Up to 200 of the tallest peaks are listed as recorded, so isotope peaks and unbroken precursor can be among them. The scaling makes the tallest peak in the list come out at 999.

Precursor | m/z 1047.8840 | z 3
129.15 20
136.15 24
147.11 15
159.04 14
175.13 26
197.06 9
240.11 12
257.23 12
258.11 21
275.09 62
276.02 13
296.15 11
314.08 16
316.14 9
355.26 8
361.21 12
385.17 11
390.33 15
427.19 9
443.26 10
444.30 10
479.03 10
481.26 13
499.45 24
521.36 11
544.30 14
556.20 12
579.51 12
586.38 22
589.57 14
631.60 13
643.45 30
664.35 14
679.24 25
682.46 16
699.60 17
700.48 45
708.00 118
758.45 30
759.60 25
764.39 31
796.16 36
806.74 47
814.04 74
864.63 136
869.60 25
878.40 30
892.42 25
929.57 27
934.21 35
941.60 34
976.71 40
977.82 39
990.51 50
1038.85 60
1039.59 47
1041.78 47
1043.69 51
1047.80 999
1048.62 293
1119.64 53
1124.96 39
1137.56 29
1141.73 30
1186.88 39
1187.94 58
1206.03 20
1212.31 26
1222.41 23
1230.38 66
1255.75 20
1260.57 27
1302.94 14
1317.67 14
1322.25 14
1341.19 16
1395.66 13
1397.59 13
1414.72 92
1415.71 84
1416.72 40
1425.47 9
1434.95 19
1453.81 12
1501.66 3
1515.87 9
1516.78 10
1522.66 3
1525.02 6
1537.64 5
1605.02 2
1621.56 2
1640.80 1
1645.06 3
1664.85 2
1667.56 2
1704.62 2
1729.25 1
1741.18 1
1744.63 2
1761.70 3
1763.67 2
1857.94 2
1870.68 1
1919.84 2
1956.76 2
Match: HHWSDAKKPVVLEVTPGGFDQINPVTNR
Conf.: high
Mods: none | Chemical formula: C141H217N41O41 | Monoisotopic mass: 3140.6156 Da | Precursor error: +4.6 ppm | Bond coverage: 15 of 27 | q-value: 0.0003 | Taxon: Mus musculus | Order not shown by the fragments: S4-K8, L12-E13, G18-F19, D20-I22, P24-V25, T26-N27
Peaks accounted for: 175.13 = y1, 390.33 = y3, 586.38 = y5, 700.48 = y6, 1260.57 = y11, 1317.67 = y12, 1414.72 = y13, 708.00 = y13^2, 1515.87 = y14, 758.45 = y14^2, 1341.19 = y25^2, 275.09 = b2, 990.51 = b8, 544.30 = b9^2, 643.45 = b11^2, 764.39 = b13^2, 814.04 = b14^2, 864.63 = b15^2, 1043.69 = b19^2, 682.46 = y6-H2O, 1039.59 = y9-NH3, 1425.47 = y26-H2O^2, 257.23 = b2-H2O, 443.26 = b3-H2O, 1041.78 = p-H2O^3, 159.04 = imm. W, 1415.71 = y13 iso1, 1516.78 = y14 iso1

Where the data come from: The sample was sourced from Mus musculus. Proteolytic enzyme: trypsin. Instrument used: Orbitrap Fusion. Fragmentation used: HCD. Fragments were measured at unit resolution, so match them within 0.5 m/z.